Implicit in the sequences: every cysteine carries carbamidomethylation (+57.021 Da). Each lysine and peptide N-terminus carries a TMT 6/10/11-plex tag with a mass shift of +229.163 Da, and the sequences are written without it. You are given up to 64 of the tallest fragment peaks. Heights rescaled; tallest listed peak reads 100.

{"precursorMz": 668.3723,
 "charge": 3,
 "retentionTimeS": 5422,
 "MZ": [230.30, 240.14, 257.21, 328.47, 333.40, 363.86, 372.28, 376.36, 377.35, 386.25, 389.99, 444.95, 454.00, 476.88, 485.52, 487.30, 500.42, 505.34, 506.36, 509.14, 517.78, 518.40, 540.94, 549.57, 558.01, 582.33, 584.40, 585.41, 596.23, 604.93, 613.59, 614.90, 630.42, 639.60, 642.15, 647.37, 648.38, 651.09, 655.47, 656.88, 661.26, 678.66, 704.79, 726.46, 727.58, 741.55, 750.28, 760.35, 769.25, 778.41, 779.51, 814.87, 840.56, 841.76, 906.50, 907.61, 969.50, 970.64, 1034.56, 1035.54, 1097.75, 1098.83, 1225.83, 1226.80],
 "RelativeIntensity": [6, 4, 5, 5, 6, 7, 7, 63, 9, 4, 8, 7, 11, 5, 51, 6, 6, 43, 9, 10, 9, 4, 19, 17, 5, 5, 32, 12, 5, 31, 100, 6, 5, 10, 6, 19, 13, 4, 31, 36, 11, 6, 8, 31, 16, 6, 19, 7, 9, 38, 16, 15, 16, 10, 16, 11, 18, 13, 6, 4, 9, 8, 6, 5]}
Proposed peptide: AALVAANEQQLCEK
Certainty: 99%
Modifications: only the fixed ones | Calculated mass: 2002.0923 Da | Intensity explained: 73% | Bond coverage: 11 of 13 | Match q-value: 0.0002 | Source protein: Narbonolide/10-deoxymethynolide synthase PikA1 (PAPYR_8948, A0ABQ8U9J5) | Protein positions: 1495-1508 | Observed mass: 2002.095 Da | Residues whose order the peaks leave open: A1-A2, L3-V4
Explained peaks:
  613.59 b10++
  376.36 y1
  485.52 b8++
  505.34 y2
  778.41 y4
  584.40 b4
  726.46 b6
  655.47 b5
  647.37 y3-H2O
  750.28 b12++
  969.50 b8
  549.57 b9++
  727.58 b6 M+1
  906.50 y5
  779.51 y4 M+1
  840.56 b7
  814.87 b13++
  970.64 b8 M+1
  585.41 b4 M+1
  454.00 y5++
  907.61 y5 M+1
  639.60 y8++
  1097.75 b9
  377.35 y1 M+1
  506.36 y2 M+1
  517.78 y6++
  389.99 y4++
  372.28 b2
  333.40 y3++
  487.30 y2-H2O
  1225.83 b10
  1034.56 y6
  630.42 y8-H2O++
  1226.80 b10 M+1
  582.33 y7++
  1035.54 y6 M+1

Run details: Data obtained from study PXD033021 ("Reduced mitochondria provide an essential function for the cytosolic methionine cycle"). The sample derives from Paratrimastix pyriformis. Sample conditions: material: cells; tmt channels: differential centrifugation subcellular fractions (LOPIT). enzyme=trypsin. The measurements used Orbitrap Fusion as the mass spectrometer and CID for fragmentation. Fragment masses are of low resolution, good to about 0.5 m/z.